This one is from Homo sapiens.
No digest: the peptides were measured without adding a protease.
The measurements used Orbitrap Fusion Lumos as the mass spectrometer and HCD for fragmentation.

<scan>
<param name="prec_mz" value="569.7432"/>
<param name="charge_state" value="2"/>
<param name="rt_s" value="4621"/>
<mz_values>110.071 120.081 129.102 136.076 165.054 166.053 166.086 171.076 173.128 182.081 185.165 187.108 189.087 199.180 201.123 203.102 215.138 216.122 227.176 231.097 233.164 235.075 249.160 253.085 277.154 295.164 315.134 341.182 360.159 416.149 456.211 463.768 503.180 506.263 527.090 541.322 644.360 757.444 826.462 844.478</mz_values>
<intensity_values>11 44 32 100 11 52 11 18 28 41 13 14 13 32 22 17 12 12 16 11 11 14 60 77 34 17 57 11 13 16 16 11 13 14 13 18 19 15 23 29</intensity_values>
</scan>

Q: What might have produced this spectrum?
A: YLMDLSYSM[Oxidation]
How sure: high, 99%
Not ruled out: none

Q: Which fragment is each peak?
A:
136.076: imm Y
253.085: y_2
249.160: a_2
166.053: y_1
277.154: b_2
416.149: y_3
235.075: y_2-H2O
503.180: y_4
360.159: int(LMD)
189.087: y_2-CH4SO

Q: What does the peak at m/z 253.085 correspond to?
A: What appears at m/z 253.085 is y_2, namely the last 2 residues (SM), charge 1+.

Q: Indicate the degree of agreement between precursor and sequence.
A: The mass error is -0.3 ppm, as the calculated m/z is 569.7434.